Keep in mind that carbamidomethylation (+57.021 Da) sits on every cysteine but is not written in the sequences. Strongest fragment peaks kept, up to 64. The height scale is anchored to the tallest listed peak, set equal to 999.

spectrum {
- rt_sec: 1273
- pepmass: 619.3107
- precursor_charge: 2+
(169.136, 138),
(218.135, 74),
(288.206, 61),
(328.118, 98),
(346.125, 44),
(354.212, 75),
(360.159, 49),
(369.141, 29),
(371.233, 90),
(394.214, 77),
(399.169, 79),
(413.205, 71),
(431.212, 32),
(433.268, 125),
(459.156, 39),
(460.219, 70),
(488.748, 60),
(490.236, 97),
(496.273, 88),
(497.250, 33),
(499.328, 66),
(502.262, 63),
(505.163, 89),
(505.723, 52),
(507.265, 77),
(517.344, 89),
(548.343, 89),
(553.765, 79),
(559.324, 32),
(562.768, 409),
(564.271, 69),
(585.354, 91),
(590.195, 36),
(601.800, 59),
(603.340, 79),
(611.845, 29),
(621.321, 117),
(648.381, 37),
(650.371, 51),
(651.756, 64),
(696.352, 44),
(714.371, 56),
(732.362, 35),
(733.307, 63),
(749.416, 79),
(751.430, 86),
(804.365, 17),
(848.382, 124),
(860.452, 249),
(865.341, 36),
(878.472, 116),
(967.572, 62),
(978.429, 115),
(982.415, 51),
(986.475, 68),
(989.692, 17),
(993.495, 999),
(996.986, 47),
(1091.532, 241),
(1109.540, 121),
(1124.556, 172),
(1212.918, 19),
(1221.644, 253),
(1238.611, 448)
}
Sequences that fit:
1. LMDETMKELK | 99%
PTMs: none; Backbone bonds with an ion: 8 of 9; Protein: Apolipoprotein E (APOE, P02649); Species: Homo sapiens; Precursor neutral mass: 1236.607 Da; Termini: one end was not made by the enzyme
Peak assignments:
- 346.125: internal-DET
- 360.159: b(3)+
- 371.233: y(3)-H2O+
- 490.236: internal-ETMK
- 497.250: y(8)++
- 499.328: y(4)-H2O+
- 517.344: y(4)+
- 553.765: y(9)-H2O++
- 562.768: y(9)++
- 648.381: y(5)+
- 749.416: y(6)+
- 860.452: y(7)-H2O+
- 878.472: y(7)+
- 978.429: b(8)+
- 993.495: y(8)+
- 1091.532: b(9)+

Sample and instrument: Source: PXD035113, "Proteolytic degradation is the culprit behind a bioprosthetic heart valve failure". The specimen is from Homo sapiens. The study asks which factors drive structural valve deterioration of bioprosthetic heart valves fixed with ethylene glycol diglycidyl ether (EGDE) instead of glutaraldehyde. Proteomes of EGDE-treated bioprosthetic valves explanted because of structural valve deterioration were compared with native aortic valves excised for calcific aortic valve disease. Digestion was done with trypsin. The spectra were recorded on maXis.